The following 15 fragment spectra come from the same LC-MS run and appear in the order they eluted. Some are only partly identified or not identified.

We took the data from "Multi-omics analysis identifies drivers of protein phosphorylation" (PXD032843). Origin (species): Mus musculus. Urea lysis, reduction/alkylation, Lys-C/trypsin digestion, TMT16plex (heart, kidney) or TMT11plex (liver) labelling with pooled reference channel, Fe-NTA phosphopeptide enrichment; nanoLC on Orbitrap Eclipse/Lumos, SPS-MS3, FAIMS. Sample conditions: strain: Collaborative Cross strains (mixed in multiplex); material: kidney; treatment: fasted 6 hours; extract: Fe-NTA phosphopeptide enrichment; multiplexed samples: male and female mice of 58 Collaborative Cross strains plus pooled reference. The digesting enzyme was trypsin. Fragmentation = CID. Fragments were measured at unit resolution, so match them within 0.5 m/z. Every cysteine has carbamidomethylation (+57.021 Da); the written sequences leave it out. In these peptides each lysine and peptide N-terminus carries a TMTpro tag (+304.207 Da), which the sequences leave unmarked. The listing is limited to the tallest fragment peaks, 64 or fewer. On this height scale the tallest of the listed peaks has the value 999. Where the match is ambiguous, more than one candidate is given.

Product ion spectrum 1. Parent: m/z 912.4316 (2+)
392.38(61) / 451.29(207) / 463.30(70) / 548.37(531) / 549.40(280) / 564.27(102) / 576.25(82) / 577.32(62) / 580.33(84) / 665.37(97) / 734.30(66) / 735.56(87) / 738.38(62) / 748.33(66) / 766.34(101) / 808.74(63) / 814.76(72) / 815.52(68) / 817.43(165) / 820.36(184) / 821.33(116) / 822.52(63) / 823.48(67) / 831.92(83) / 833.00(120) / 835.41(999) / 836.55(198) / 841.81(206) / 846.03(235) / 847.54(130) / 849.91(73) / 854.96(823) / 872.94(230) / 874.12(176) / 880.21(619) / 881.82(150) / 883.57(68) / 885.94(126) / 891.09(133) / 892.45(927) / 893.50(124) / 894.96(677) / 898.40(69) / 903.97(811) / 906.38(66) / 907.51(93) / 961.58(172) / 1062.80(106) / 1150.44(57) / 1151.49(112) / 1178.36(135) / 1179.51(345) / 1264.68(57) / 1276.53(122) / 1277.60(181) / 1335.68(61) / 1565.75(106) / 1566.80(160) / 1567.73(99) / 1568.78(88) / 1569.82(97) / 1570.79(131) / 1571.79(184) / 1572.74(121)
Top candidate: SS(+79.97)DEDATGEPK (0.75) or S(+79.97)SDEDATGEPK (0.25)
Fragment assignments for the first candidate: 392.38 [b1]; 451.29 [y1]; 548.37 [y2]; 576.25 [b3-H3PO4]; 734.30 [y4]; 817.43 [y5-H2O]; 820.36 [b5-H3PO4]; 821.33 [b5-H3PO4 isotope]; 835.41 [y5]; 836.55 [y5 isotope]; 906.38 [y6]; 1150.44 [y8]; 1178.36 [b9-H3PO4]; 1276.53 [b9]

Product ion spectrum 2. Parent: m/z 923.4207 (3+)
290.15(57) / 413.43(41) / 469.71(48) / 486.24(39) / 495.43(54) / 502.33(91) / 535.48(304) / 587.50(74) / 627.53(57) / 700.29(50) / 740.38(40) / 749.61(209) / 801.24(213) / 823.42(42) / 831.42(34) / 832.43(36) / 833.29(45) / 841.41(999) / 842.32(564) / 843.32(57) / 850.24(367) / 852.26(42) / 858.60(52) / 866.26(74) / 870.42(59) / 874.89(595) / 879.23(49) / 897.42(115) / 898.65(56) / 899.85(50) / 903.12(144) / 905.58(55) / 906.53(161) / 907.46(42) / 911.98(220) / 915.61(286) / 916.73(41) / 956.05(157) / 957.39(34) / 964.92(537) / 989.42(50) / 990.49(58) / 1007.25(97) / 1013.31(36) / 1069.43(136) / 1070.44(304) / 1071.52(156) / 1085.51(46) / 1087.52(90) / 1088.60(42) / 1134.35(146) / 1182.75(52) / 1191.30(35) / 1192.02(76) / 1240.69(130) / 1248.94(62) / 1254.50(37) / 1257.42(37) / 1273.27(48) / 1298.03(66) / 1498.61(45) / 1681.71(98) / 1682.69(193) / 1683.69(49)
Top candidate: RGSTT(+79.97)SIPSPQSDGGDPNQPDDR (0.25) or RGSTTS(+79.97)IPSPQSDGGDPNQPDDR (0.20) or RGST(+79.97)TSIPSPQSDGGDPNQPDDR (0.20) or RGS(+79.97)TTSIPSPQSDGGDPNQPDDR (0.20)
Fragment assignments for the first candidate: 290.15 [y2]; 495.43 [b7-H3PO4++]; 502.33 [y4]; 535.48 [b7-H2O++ or y10++]; 749.61 [y14++]; 801.24 [b13-H3PO4++]; 823.42 [y7-H2O]; 832.43 [y16-H2O++]; 841.41 [y7]; 842.32 [y7 isotope]; 850.24 [b13++]; 870.42 [b5-NH3]; 915.61 [b16-H3PO4++]; 957.39 [b6-NH3]; 964.92 [b16++]; 1070.44 [y10]; 1071.52 [y10 isotope]; 1085.51 [b19-H3PO4++]; 1087.52 [b7]; 1088.60 [b7 isotope]; 1134.35 [b19++]; 1182.75 [b20++]; 1191.30 [b21-H3PO4++]; 1298.03 [b22++]; 1681.71 [y16]

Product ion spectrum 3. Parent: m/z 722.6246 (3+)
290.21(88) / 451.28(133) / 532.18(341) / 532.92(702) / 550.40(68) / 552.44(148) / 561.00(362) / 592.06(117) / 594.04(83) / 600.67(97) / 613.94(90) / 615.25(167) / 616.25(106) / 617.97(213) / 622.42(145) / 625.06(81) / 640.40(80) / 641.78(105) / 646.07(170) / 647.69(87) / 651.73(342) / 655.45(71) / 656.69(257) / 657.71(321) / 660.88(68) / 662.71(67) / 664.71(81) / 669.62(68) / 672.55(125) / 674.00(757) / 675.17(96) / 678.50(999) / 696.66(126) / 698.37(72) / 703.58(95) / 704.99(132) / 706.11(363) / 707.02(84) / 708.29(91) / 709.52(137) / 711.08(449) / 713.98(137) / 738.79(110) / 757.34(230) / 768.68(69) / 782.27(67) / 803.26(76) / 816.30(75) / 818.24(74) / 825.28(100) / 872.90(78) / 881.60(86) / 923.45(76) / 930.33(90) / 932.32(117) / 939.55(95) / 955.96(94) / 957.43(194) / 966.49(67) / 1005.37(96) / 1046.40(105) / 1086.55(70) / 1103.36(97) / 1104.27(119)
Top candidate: SS(+79.97)DEENGPPSS(+79.97)PDLDR (0.65) or S(+79.97)SDEENGPPSS(+79.97)PDLDR (0.30)
Fragment assignments for the first candidate: 290.21 [y2]; 532.18 [y9++]; 561.00 [y10++]; 600.67 [b8++ or b9-H3PO4++]; 615.25 [y5]; 617.97 [y11++]; 640.40 [b9-H2O++]; 782.27 [y6]; 803.26 [b4]; 825.28 [b12++]; 932.32 [b5]; 966.49 [y8]; 1005.37 [b7-H3PO4]; 1046.40 [b6]; 1103.36 [b7]

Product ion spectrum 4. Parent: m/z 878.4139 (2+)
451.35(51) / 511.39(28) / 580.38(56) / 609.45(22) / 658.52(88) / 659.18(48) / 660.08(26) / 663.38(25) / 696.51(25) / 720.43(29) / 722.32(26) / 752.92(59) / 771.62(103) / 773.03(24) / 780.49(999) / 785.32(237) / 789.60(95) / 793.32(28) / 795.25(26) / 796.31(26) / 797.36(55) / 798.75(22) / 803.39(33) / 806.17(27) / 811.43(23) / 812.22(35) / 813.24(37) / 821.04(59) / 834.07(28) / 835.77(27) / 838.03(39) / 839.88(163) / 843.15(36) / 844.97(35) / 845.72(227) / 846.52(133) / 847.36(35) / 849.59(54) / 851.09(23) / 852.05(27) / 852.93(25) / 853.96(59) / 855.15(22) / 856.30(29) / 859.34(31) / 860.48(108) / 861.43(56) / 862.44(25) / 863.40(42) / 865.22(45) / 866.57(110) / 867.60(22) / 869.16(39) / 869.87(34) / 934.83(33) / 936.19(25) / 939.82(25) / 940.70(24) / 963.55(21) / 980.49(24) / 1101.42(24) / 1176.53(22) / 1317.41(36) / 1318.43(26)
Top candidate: HS(+79.97)LAS(+79.97)TDEK (0.85) or HS(+79.97)LAST(+79.97)DEK (0.05)
Fragment assignments for the first candidate: 451.35 [y1]; 511.39 [b2-H3PO4]; 580.38 [y2]; 722.32 [b3]; 793.32 [b4]; 1176.53 [b7]

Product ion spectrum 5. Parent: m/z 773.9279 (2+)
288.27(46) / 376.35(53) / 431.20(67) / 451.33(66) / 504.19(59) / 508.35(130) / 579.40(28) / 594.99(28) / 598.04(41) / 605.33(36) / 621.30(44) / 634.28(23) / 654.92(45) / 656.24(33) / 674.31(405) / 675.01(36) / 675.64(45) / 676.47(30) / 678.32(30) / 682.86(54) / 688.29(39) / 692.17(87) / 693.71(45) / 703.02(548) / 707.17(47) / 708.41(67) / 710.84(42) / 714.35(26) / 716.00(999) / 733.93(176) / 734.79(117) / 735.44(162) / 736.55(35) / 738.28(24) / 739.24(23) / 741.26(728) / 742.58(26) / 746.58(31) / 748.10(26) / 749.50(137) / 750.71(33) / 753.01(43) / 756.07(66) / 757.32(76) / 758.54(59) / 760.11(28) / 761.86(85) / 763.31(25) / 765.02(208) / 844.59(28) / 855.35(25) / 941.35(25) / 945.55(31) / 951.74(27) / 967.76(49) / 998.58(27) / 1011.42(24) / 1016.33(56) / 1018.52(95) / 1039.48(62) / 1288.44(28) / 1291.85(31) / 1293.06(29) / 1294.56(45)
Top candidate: AQTS(+79.97)PGLGK (0.98)
Fragment assignments: 376.35 [b1]; 451.33 [y1]; 508.35 [y2]; 605.33 [b3]; 621.30 [y3]; 674.31 [b4-H3PO4]; 765.02 [precursor-H2O++]; 844.59 [y6-H3PO4]; 945.55 [y7-H3PO4]; 998.58 [b8-H3PO4]; 1039.48 [b7]

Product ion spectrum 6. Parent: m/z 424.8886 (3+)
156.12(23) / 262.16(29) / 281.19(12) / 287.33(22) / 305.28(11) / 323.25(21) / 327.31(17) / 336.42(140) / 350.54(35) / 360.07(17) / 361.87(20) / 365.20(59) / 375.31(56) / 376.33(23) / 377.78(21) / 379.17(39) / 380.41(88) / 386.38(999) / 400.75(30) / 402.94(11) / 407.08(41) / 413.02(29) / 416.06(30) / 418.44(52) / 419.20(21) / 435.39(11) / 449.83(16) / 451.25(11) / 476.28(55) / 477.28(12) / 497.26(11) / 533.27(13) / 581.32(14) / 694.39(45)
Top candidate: LDS(+79.97)PTLSR (0.90)
Fragment assignments: 262.16 [y2]; 287.33 [y5++]; 375.31 [y3]; 379.17 [y7-H3PO4++]; 400.75 [b5-H3PO4++]; 418.44 [b1]; 476.28 [y4]; 477.28 [y4 isotope]

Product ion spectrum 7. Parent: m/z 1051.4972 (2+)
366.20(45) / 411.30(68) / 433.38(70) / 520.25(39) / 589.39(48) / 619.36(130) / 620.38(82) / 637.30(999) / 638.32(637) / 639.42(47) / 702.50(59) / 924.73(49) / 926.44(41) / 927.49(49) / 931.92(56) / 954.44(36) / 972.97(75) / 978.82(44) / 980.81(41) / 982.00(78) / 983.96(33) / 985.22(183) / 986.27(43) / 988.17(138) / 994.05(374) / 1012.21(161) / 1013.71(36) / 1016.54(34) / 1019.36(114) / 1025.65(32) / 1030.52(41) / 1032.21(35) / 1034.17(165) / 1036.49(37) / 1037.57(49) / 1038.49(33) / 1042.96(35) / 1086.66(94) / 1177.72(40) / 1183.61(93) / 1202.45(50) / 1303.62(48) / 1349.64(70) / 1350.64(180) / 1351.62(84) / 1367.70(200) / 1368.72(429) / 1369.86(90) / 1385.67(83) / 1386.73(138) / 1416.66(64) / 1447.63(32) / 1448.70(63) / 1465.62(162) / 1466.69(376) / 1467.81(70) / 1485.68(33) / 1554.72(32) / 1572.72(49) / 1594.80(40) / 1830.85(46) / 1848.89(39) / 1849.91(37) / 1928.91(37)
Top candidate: QSS(+79.97)LTFQSSDPEHVR (0.70) or QSSLT(+79.97)FQSSDPEHVR (0.15) or QS(+79.97)SLTFQSSDPEHVR (0.15)
Fragment assignments for the first candidate: 411.30 [y3]; 433.38 [b1]; 520.25 [b2]; 589.39 [b3-H3PO4]; 619.36 [y5-H2O]; 637.30 [y5]; 702.50 [b4-H3PO4]; 926.44 [y8]; 1030.52 [b6-H2O]; 1036.49 [y9-H2O]; 1037.57 [y9-NH3]; 1038.49 [y9-NH3 isotope]; 1183.61 [y10-H2O]; 1350.64 [b9]; 1351.62 [b9 isotope]; 1367.70 [b10-H3PO4]; 1447.63 [b10-H2O]; 1448.70 [b10-NH3]; 1465.62 [b10]

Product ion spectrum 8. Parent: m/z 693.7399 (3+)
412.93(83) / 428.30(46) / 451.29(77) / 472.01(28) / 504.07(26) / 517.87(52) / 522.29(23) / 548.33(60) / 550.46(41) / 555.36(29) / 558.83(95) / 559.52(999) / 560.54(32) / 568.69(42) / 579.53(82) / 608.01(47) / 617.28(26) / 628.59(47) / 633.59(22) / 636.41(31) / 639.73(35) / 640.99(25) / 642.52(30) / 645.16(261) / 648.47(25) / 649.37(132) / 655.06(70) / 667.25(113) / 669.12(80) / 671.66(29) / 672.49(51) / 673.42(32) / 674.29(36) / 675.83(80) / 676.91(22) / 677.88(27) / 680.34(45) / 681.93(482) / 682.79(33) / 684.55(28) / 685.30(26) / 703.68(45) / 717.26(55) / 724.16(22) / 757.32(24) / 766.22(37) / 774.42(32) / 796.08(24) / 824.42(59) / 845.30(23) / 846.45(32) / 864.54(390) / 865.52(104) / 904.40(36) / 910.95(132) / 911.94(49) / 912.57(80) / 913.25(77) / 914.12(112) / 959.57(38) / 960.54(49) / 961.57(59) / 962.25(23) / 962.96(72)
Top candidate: SKPLT(+79.97)PSTGAK (0.98)
Fragment assignments: 412.93 [b2++]; 451.29 [y1]; 522.29 [y2]; 559.52 [b5-H3PO4++]; 579.53 [y3 or y9-H3PO4++]; 608.01 [b6-H3PO4++]; 680.34 [y4]; 864.54 [y6]; 865.52 [y6 isotope]

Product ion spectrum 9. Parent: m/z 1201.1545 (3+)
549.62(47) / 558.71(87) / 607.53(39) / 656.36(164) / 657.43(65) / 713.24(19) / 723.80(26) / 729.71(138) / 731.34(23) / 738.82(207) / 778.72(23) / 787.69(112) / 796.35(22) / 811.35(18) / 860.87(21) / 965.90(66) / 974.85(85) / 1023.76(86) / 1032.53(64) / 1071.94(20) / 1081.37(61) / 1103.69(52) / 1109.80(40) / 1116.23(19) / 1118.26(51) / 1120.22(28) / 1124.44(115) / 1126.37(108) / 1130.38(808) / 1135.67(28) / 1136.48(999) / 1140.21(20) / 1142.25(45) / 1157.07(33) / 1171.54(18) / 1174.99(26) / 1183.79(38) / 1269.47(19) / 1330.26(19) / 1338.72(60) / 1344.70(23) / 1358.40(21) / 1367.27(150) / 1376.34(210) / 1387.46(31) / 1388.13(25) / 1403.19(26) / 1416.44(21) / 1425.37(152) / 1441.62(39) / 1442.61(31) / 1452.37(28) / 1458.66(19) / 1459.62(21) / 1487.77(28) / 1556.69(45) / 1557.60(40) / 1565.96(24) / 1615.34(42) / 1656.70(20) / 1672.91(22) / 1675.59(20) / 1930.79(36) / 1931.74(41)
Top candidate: GPAGS(+79.97)PCEEGDDVEEDGTSDLRDEAS(+79.97)SVTR (0.30) or GPAGS(+79.97)PCEEGDDVEEDGTSDLRDEASS(+79.97)VTR (0.30) or GPAGS(+79.97)PCEEGDDVEEDGTSDLRDEASSVT(+79.97)R (0.15) or GPAGS(+79.97)PCEEGDDVEEDGTS(+79.97)DLRDEASSVTR (0.10)
Fragment assignments for the first candidate: 558.71 [y10-H3PO4++]; 607.53 [y10++]; 656.36 [b5-H3PO4]; 657.43 [b5-H3PO4 isotope]; 731.34 [y7-H3PO4]; 738.82 [y14-H3PO4++]; 787.69 [y14++]; 965.90 [b16-H3PO4++]; 974.85 [y18-H3PO4++]; 1023.76 [y18++]; 1071.94 [y19-H2O++]; 1118.26 [y21-H3PO4++]; 1130.38 [y20-NH3++]; 1171.54 [b9-H3PO4]; 1269.47 [b9]; 1367.27 [y24-H2O++]; 1376.34 [y24++]; 1441.62 [b11]; 1442.61 [b11 isotope]; 1458.66 [b12-H3PO4]; 1930.79 [b16-H3PO4]; 1931.74 [b16-H3PO4 isotope]

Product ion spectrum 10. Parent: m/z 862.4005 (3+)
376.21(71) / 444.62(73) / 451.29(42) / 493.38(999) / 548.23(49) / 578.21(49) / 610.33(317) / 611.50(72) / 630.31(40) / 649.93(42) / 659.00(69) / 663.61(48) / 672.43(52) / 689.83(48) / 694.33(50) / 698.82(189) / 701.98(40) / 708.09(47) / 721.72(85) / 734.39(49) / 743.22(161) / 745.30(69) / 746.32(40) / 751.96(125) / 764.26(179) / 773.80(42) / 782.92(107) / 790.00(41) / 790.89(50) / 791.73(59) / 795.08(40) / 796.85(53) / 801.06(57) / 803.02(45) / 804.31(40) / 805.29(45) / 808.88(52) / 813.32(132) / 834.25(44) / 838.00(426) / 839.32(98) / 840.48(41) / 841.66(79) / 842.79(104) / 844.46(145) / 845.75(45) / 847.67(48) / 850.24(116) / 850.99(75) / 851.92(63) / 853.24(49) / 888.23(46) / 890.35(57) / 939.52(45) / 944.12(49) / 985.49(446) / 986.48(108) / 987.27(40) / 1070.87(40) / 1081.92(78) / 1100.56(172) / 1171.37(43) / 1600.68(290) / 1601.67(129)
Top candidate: SLS(+79.97)PSPDSSTAADPPT(+79.97)PPQLR (0.45) or SLSPS(+79.97)PDSSTAADPPT(+79.97)PPQLR (0.30) or S(+79.97)LSPSPDSSTAADPPT(+79.97)PPQLR (0.10)
Fragment assignments for the first candidate: 493.38 [y8++]; 610.33 [y5]; 611.50 [y5 isotope]; 659.00 [b11-H3PO4++]; 694.33 [b12-H3PO4++]; 698.82 [b11-H2O++]; 743.22 [b12++]; 751.96 [b13-H3PO4++]; 939.52 [b16-H3PO4++]; 985.49 [y8]; 986.48 [y8 isotope]; 1100.56 [y9]; 1600.68 [b13]; 1601.67 [b13 isotope]

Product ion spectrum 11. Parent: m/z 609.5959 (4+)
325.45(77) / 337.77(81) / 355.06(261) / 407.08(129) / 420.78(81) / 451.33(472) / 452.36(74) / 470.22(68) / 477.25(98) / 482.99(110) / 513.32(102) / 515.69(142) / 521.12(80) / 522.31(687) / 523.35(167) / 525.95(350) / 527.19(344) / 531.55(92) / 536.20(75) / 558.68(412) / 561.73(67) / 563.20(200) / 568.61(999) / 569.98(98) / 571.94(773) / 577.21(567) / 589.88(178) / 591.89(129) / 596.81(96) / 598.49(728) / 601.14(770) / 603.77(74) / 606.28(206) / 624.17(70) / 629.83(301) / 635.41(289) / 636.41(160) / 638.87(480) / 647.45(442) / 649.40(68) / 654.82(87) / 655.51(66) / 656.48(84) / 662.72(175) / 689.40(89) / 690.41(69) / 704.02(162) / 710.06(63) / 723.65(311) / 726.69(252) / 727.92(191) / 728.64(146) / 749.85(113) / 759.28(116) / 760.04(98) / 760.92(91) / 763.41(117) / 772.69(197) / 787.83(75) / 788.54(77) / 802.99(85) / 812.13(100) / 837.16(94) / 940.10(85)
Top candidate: VNRPS(+79.97)LLEIHEQLAK (0.99)
Fragment assignments: 337.77 [b3++]; 420.78 [b5-H3PO4++]; 451.33 [y1]; 452.36 [y1 isotope]; 477.25 [b6-H3PO4++]; 522.31 [y2]; 523.35 [y2 isotope]; 571.94 [y7++]; 598.49 [b8-H3PO4++]; 601.14 [b12+++]; 629.83 [b14-H3PO4+++]; 635.41 [y3]; 647.45 [b8++]; 654.82 [b9-H3PO4++]; 704.02 [b9++]; 723.65 [b10-H3PO4++]; 763.41 [y4]; 772.69 [b10++]; 787.83 [b11-H3PO4++]; 837.16 [b11++]

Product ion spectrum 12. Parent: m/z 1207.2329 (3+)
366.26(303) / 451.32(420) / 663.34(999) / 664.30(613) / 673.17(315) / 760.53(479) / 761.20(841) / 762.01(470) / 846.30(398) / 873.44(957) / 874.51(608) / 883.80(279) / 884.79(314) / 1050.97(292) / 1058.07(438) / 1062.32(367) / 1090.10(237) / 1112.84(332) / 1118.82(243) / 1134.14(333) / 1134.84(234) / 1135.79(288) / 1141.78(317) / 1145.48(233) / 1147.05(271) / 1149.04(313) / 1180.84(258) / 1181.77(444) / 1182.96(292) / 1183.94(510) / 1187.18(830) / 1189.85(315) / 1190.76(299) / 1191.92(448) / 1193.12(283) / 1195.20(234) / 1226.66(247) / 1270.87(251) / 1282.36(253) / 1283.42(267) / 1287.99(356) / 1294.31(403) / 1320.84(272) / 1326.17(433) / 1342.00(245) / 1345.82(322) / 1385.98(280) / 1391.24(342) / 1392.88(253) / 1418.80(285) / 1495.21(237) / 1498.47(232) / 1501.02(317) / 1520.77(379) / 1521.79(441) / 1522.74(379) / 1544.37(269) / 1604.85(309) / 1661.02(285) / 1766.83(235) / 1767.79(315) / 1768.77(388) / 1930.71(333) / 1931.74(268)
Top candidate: AEEPEQEEEDLYYGLPDS(+79.97)PGNPLPDK (0.90)
Fragment assignments: 451.32 [y1]; 663.34 [y3]; 846.30 [y13++]; 873.44 [y5]; 874.51 [y5 isotope]; 1050.97 [b15++]; 1090.10 [b16-H2O++]; 1141.78 [y8]; 1520.77 [y11]; 1521.79 [y11 isotope]; 1766.83 [b12]; 1767.79 [b12 isotope]

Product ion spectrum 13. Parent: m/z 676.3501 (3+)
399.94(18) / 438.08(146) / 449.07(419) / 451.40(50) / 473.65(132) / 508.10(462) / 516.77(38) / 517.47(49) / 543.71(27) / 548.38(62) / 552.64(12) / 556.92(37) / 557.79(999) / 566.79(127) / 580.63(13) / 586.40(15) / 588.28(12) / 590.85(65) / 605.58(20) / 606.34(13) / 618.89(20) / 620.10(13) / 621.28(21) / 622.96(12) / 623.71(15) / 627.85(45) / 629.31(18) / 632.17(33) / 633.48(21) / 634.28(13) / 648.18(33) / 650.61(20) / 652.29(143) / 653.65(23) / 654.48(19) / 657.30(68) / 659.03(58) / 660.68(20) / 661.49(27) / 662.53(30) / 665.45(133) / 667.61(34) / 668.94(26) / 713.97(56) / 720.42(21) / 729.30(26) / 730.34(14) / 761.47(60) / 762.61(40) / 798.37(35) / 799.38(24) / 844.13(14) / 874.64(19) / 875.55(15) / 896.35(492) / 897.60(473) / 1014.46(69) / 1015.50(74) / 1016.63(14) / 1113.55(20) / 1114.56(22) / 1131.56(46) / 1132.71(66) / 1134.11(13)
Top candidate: DLDLLASVPS(+79.97)PSSVSR (0.65) or DLDLLASVPSPSSVS(+79.97)R (0.10) or DLDLLASVPSPSS(+79.97)VSR (0.10) or DLDLLASVPSPS(+79.97)SVSR (0.05)
Fragment assignments for the first candidate: 438.08 [b5++]; 449.07 [y8++]; 473.65 [b6++]; 566.79 [b8++]; 632.17 [y6]; 648.18 [b3]; 761.47 [b4]; 798.37 [y8-H3PO4]; 896.35 [y8]; 1014.46 [b7-H2O]; 1131.56 [b8]

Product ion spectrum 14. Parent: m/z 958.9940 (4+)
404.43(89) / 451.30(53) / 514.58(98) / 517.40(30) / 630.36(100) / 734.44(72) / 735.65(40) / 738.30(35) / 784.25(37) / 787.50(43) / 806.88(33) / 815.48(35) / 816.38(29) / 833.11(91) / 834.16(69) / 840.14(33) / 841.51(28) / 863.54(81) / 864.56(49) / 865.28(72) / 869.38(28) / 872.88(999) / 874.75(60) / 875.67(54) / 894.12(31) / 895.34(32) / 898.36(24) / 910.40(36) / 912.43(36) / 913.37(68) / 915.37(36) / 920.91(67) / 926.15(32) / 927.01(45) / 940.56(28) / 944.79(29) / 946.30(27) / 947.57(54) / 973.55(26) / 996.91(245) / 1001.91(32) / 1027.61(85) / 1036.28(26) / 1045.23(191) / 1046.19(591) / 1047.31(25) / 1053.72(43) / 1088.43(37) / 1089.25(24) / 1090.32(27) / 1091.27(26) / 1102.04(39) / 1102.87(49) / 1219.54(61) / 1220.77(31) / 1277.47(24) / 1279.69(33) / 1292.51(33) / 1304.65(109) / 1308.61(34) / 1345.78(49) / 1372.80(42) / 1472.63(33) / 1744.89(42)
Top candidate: VPM(+15.99)AGVGGTEGPEQLPAPCPSQTGS(+79.97)PPVGLIK (0.65) or VPM(+15.99)AGVGGTEGPEQLPAPCPS(+79.97)QTGSPPVGLIK (0.15) or VPM(+15.99)AGVGGTEGPEQLPAPCPSQT(+79.97)GSPPVGLIK (0.05)
Fragment assignments for the first candidate: 451.30 [y1]; 514.58 [y7++]; 630.36 [b3-H2O]; 734.44 [y4]; 815.48 [y5-H2O]; 833.11 [y13++]; 872.88 [b15++]; 920.91 [b16++]; 996.91 [y16++]; 1027.61 [y7]; 1045.23 [y17++]; 1102.04 [y18++]; 1219.54 [b10]

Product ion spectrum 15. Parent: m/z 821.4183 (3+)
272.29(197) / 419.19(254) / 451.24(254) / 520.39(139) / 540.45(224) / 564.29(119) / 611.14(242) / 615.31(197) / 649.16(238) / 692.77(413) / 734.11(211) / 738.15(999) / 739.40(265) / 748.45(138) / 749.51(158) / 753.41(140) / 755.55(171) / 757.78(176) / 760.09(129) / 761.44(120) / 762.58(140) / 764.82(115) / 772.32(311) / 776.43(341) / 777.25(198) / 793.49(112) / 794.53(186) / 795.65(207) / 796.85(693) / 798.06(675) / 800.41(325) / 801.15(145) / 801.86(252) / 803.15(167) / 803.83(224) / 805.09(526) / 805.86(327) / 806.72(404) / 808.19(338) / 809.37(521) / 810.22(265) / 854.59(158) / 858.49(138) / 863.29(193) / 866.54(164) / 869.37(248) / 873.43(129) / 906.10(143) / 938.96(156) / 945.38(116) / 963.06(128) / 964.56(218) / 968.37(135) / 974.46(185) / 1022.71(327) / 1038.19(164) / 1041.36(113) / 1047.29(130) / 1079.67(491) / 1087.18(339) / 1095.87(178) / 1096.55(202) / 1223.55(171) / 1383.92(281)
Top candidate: TFGGAPGFSLGSPLSS(+79.97)PVFPR (0.80) or TFGGAPGFSLGSPLS(+79.97)SPVFPR (0.10)
Fragment assignments for the first candidate: 272.29 [y2]; 419.19 [y3]; 540.45 [y9++]; 615.31 [y5]; 692.77 [b12++]; 738.15 [b5]; 863.29 [y16++]; 869.37 [y7]; 1022.71 [b18++]; 1047.29 [b19-H3PO4++]; 1079.67 [y9]; 1087.18 [b19-H2O++]; 1095.87 [b20-H3PO4++ or b19++]; 1223.55 [y11]